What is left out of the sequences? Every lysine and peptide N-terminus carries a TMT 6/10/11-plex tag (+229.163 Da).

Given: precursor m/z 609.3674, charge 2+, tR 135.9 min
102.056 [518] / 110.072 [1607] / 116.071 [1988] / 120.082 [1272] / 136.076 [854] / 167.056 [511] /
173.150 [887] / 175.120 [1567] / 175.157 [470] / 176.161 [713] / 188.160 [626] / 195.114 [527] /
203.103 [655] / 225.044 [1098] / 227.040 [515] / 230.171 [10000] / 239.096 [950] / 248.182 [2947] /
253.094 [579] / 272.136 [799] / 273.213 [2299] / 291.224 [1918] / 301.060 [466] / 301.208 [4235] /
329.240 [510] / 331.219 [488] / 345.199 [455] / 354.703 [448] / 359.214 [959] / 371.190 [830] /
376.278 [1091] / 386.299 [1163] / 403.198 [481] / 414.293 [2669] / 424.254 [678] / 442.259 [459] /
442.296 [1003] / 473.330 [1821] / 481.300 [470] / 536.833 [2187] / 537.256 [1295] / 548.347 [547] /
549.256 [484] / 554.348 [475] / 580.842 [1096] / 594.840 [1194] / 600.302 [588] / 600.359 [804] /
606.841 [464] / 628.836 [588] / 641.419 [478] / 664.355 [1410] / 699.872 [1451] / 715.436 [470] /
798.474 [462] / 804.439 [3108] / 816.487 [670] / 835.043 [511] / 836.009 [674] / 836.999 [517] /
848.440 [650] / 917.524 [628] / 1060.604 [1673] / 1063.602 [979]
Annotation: 175.120 -> y1 +R; 804.439 -> y7; 917.524 -> y8 +I; 301.208 -> b1 +A; 414.293 -> b2 +I; 715.436 -> b5 +PGF; 816.487 -> b6 +T; 272.136 -> y2-NH3; 798.474 -> b6-H2O; 273.213 -> a1; 386.299 -> a2; 600.359 -> parent-H2O^2; 403.198 -> internal PGFT; 120.082 -> immonium F; 230.171 -> intact tag
Putative IDs:
1. AIPGFTINR (confidence 0.99)
Modified residues: only the fixed ones; Molecular formula: C53[13C]4H93N14[15N]O14; Theoretical neutral mass: 1216.7131 Da; Matched intensity: 41%; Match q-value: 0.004; Taxon: Homo sapiens

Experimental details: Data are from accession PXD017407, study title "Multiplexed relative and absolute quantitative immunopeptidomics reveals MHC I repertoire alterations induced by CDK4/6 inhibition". This sample is of Homo sapiens origin. Sample details: strain: SK-MEL-28; material: cultured cells; extract: MHC class I immunoprecipitated peptides. Protein cleavage by trypsin. Acquired on Q Exactive HF with HCD.